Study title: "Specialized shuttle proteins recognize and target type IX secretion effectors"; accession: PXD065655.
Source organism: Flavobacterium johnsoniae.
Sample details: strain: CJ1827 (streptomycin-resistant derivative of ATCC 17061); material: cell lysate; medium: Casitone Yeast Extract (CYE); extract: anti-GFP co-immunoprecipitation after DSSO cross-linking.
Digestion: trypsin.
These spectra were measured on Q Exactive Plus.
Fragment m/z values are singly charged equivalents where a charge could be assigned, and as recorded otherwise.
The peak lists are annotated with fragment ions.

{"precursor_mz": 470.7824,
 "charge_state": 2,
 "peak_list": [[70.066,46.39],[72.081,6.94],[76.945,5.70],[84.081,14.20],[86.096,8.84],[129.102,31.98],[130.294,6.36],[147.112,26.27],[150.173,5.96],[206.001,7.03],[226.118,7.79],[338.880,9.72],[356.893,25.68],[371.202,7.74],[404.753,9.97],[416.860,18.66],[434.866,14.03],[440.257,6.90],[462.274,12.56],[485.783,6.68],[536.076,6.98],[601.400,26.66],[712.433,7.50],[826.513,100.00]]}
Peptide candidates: none found
Observed mass: 939.550 Da